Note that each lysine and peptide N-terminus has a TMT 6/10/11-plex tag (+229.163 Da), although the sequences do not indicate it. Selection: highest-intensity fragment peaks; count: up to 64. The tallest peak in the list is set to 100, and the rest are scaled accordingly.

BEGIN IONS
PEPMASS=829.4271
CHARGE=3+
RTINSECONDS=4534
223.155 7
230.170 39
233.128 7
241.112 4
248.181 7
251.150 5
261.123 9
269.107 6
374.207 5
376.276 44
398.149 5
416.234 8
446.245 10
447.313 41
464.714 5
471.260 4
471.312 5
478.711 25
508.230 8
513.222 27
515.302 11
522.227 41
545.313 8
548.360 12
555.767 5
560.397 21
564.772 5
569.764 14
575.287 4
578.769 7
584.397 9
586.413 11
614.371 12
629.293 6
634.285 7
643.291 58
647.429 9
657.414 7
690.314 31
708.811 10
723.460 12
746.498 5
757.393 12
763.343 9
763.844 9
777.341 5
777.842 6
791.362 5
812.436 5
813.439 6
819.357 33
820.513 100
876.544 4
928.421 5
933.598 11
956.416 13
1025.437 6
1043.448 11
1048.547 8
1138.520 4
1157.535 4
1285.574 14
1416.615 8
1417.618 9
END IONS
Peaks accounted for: 376.276 is y1 +K | 447.313 is y2 +A | 560.397 is y3 +I | 723.460 is y4 +Y | 820.513 is y5 +P | 933.598 is y6 +L | 446.245 is b2 +TD | 575.287 is b3 +E | 690.314 is b4 +D | 819.357 is b5 +E | 956.416 is b6 +H | 478.711 is b6²⁺ | 1043.448 is b7 +S | 522.227 is b7²⁺ | 578.769 is b8²⁺ +I | 1285.574 is b9 +E | 643.291 is b9²⁺ | 1416.615 is b10 +M | 708.811 is b10²⁺ | 777.341 is b11²⁺ +H | 1025.437 is b7-H2O | 513.222 is b7-H2O²⁺ | 1138.520 is b8-H2O | 569.764 is b8-H2O²⁺ | 634.285 is b9-H2O²⁺ | 791.362 is a5 | 928.421 is a6 | 223.155 is internal-HL-CO | 233.128 is internal-PY-CO | 241.112 is internal-MH-CO | 251.150 is internal-HL | 261.123 is internal-PY | 269.107 is internal-MH | 374.207 is internal-LPY | 398.149 is internal-EMH | 230.170 is whole tag | 777.842 is b11²⁺ M+1 | 1417.618 is b10 M+1
Top hit: TDEDEHSIEMHLPYIAK
Posterior probability: 99%
Modified residues: only the fixed ones | Chemical formula: C104[13C]8H174N24[15N]2O35S | Monoisotopic mass: 2485.2565 Da | Precursor error: +1.2 ppm | Share of listed intensity explained: 78% | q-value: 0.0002 | Species: Drosophila melanogaster | Neutral mass: 2485.259 Da | Order not shown by the fragments: T1-D2

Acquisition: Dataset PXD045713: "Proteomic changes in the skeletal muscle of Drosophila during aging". The analysed material came from Drosophila melanogaster. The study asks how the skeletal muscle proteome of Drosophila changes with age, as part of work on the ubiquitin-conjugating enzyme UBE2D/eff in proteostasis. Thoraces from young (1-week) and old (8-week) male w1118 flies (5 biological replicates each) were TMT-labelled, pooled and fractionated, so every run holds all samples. Recorded for this sample: run type: fraction series; strain: w1118; material: thorax (skeletal muscle), male; mixed conditions: age 1 week and 8 weeks; fraction: 13. Protease used: trypsin. Instrument used: Orbitrap Fusion. Fragmentation used: HCD.